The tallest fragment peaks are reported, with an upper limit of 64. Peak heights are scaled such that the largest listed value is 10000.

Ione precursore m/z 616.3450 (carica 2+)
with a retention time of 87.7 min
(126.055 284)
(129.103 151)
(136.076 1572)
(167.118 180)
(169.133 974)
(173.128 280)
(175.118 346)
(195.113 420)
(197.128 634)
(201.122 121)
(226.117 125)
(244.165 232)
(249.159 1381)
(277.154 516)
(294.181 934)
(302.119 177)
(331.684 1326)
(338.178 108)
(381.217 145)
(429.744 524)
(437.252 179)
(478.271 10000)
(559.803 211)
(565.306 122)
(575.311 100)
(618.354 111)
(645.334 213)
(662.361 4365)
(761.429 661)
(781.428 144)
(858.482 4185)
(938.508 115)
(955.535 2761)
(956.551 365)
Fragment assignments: 136.076 is imm. Y; 167.118 is PP-CO internal; 169.133 is PV-CO internal; 175.118 is y1; 195.113 is PP internal; 197.128 is PV internal; 226.117 is PQ internal; 249.159 is a2; 277.154 is b2; 294.181 is PPV internal; 331.684 is y5 2+; 338.178 is y2; 381.217 is y6 2+; 429.744 is y7 2+; 437.252 is y3; 478.271 is y8 2+; 559.803 is y9 2+; 565.306 is y4; 645.334 is y5-NH3; 662.361 is y5; 761.429 is y6; 858.482 is y7; 938.508 is y8-NH3; 955.535 is y8
Ranked matches: {"LYPPVPQVYR": 0.99}
Calculated monoisotopic mass: 1230.6761 Da
Share of listed intensity explained: 94%
Backbone bonds with an ion: 9 of 9
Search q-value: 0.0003
From protein: Cytochrome P450 4B1 (Cyp4b1, Q64462)
Protein positions: 376-385
Species: Mus musculus
Measured neutral mass: 1230.675 Da
Order not shown by the fragments: none

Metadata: organism=Mus musculus. The sample: genotype: wild type; material: kidney; extract: integral membrane fraction (carbonate-extracted); time: adult. Proteolysis: trypsin.